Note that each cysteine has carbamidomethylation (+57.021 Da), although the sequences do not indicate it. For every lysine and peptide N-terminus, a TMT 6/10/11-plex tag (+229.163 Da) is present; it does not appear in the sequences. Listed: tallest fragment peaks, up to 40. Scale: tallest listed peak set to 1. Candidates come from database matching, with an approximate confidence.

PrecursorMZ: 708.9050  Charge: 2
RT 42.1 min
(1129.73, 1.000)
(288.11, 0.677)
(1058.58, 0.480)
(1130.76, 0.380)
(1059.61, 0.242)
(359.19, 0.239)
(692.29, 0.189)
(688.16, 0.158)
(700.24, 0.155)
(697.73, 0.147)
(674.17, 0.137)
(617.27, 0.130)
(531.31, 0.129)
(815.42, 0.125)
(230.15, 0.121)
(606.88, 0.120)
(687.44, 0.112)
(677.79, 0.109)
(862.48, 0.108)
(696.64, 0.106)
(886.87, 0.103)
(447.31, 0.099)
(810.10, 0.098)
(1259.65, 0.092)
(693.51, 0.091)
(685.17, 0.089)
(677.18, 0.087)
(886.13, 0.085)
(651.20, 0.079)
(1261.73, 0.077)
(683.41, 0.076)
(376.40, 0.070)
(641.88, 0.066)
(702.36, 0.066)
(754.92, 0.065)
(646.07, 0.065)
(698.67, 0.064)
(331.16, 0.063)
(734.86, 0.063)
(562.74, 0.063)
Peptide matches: {"EPVFIAAGDIR": "near certain"}
PTMs: only the fixed ones; Theoretical neutral mass: 1415.7976 Da; Error: -1.5 ppm; Matched intensity: 55%; Bonds covered: 6 of 10; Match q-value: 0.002; Source protein: Phosphatidylinositol 4-kinase beta (PI4KB, Q9UBF8); Protein positions: 497-507; Measured neutral mass: 1415.795 Da; Stretches of unproven order: P2-V3, A7-D9, I10-R11
Fragment annotation: 288.11 (y2), 331.16 (a1), 359.19 (b1), 531.31 (y5), 702.36 (b4), 815.42 (b5), 862.48 (y8), 1058.58 (y10), 1059.61 (y10 iso1), 1129.73 (b9), 1130.76 (b9 iso1)

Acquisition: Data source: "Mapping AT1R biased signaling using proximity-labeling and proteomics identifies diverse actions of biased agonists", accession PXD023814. Sample from Homo sapiens. Sample conditions: material: cells (streptavidin-enriched proximity-labeled proteins); genotype: doxycycline-inducible AT1R-APEX overexpression; extract: biotin-streptavidin enrichment; method: TMT multiplexed labeling, Orbitrap. Proteins were digested with trypsin. Ion dissociation was performed by CID. The fragment scans are low resolution (about ±0.5 m/z).